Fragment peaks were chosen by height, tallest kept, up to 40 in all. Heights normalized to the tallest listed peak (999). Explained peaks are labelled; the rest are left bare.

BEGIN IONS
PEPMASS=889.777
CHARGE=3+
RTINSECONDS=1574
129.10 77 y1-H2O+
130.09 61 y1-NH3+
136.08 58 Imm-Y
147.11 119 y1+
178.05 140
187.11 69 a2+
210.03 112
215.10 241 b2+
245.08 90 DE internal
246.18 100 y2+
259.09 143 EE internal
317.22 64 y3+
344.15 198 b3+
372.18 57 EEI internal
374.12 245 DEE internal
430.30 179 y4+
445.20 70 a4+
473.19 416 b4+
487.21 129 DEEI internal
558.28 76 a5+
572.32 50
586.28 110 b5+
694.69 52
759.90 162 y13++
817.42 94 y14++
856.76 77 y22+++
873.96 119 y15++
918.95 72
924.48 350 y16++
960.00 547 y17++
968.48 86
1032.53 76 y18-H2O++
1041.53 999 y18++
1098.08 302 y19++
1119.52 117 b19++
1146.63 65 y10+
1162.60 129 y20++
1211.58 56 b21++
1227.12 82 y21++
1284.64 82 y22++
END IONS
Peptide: VDEEIYATIDKEDRPNFSDLAVK - 99%
Modifications: none
Theoretical neutral mass: 2666.3075 Da
Backbone bonds with an ion: 15 of 22
Order not shown by the fragments: K11-D13, R14-D19

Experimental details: This sample is of Candidatus Kuenenia stuttgartensis origin. Enzyme: trypsin. Recorded with HCD fragmentation (instrument: Orbitrap Fusion).